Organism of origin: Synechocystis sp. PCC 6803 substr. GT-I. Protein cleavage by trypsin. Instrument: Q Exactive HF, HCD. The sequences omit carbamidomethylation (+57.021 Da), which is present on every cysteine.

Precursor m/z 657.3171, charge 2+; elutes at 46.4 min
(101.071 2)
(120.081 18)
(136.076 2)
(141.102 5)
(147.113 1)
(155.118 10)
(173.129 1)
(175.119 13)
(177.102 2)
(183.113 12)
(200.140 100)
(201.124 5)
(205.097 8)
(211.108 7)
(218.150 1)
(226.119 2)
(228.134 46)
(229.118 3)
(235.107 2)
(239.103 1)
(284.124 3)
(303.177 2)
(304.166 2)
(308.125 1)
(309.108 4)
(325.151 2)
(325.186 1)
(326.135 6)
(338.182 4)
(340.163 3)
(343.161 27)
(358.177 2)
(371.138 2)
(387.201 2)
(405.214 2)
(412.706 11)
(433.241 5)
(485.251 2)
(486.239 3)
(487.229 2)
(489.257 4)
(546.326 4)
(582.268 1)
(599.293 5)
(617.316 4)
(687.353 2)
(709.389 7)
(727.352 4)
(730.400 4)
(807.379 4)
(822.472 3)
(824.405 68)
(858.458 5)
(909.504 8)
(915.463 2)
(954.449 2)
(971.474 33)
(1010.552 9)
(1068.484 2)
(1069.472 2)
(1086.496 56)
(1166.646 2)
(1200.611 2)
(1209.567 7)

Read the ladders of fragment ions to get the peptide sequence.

From precursor m/z 657.3171 and charge 2+, the neutral mass comes to 1312.620 Da.

The y series is read from the C-terminus and starts from water plus a proton (19.018):
y1 175.119: +156.101 = R
y2 338.182: +163.063 = Y
y3 485.251: +147.069 = F
y4 599.293: +114.042 = N
y5 727.352: +128.059 = Q
y6 824.405: +97.053 = P
y7 971.474: +147.069 = F
y8 1086.496: +115.022 = D
Last y ion to whole peptide (MH+): 227.13 = a gap, perhaps A + R, or L/I + N, or Q + V

The b series goes from the N-terminus, and its starting value is a proton (1.007):
b2 228.134: +227.127 = a gap, perhaps A + R, or L/I + N, or Q + V
b3 343.161: +115.027 = D

Partial sequence: {227.127}DFPQNFYR.

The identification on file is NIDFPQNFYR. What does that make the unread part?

227.127 Da is NI, whose residues add up to 227.127.
Peptide mass: 1312.620 Da (calculated).

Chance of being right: 0.99
Matched peaks:
ion	m/z
imm(Q)	101.071
imm(F)	120.081
imm(Y)	136.076
y1+	175.119
a2+	200.140
internal ID-CO	201.124
b2-NH3+	211.108
internal PQ	226.119
b2+	228.134
internal ID	229.118
b3-H2O+	325.151
b3-NH3+	326.135
y2+	338.182
internal PQN	340.163
b3+	343.161
y6++	412.706
y3+	485.251
y7++	486.239
internal FPQN	487.229
y4-NH3+	582.268
y4+	599.293
y5+	727.352
y6-NH3+	807.379
y6+	824.405
y7-NH3+	954.449
y7+	971.474
y8-H2O+	1068.484
y8-NH3+	1069.472
y8+	1086.496
Another precursor seems to contribute: FGVTSLYLSQAK [z=2] - y1+ 147.113, b2+ 205.097, y2+ 218.150, b3+ 304.166, b4+ 405.214, y4+ 433.241, y5+ 546.326, y6+ 709.389, y7+ 822.472, y8+ 909.504, y9+ 1010.552, y11+ 1166.646